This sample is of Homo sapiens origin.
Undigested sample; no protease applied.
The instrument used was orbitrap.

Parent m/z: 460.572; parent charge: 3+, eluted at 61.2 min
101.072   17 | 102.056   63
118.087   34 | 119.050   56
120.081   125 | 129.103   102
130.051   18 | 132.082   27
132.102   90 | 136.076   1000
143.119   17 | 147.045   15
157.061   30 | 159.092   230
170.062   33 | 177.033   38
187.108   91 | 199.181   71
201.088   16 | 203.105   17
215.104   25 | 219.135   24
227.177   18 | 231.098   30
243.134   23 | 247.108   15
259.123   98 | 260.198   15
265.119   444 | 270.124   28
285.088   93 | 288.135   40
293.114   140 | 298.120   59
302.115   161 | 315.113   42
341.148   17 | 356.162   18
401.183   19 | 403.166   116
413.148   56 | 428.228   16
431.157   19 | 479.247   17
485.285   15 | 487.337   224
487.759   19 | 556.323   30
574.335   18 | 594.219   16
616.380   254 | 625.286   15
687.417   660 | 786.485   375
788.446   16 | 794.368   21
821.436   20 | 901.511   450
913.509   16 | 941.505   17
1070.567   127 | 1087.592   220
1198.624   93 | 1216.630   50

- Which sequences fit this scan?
  YEWDVAEARKI
Confidence: high

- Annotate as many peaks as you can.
  132.102 (y1), 260.198 (y2), 487.337 (y4), 616.380 (y5), 687.417 (y6), 786.485 (y7), 901.511 (y8), 1087.592 (y9), 1216.630 (y10), 293.114 (b2), 594.219 (b4), 1070.567 (y9-NH3), 1198.624 (y10-H2O), 265.119 (a2), 187.108 (internal DV-CO), 201.088 (internal AE), 215.104 (internal DV), 302.115 (internal WD), 401.183 (internal WDV), 413.148 (internal EWD-H2O), 428.228 (internal AEAR), 431.157 (internal EWD), 485.285 (internal EARK), 102.056 (imm(E)), 136.076 (imm(Y)), 159.092 (imm(W))

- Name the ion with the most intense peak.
  Identity of m/z 136.076: imm(Y) - the immonium ion of tyrosine.

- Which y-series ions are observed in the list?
  y1, y2, y4, y5, y6, y7, y8, y9 and y10.

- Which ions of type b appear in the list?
  b2 and b4.